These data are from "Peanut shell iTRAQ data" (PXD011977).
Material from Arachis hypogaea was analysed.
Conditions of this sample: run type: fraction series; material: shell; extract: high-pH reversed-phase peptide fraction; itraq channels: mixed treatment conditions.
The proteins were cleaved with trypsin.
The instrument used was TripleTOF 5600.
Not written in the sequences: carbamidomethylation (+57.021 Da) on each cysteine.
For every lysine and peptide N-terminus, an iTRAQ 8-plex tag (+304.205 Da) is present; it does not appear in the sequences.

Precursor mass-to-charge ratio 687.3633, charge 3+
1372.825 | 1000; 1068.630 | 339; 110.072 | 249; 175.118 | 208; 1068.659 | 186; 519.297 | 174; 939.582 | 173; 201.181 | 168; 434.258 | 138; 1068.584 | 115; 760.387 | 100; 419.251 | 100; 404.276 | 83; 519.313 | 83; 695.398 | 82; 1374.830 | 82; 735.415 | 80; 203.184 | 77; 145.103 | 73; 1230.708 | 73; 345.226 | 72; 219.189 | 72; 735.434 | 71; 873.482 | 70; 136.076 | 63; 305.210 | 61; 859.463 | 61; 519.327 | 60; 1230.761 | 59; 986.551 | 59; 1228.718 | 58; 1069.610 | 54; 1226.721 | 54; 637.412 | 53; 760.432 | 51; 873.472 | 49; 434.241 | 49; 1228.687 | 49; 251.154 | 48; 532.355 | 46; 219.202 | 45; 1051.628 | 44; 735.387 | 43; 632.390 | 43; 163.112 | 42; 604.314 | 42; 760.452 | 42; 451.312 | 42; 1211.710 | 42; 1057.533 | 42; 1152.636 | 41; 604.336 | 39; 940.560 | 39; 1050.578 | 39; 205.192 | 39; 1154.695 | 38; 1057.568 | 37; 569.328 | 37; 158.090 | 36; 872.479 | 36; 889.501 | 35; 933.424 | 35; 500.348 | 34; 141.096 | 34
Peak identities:
175.118  y(1)
760.387  y(7)
859.463  y(8)
1057.568  y(10)
404.276  b(1)
519.313  b(2)
632.390  b(3)
760.452  b(4)
889.501  b(5)
158.090  y(1)-NH3
872.479  b(5)-NH3
Ranking:
- VDIQENPTVATAENVR	good, 90%
PTMs: only the fixed ones
Formula: C80[13C]7H146N25[15N]O31
Monoisotopic mass: 2059.0853 Da
Precursor mass error: -8.3 ppm
Explained intensity: 13%
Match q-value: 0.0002
Neutral mass: 2059.068 Da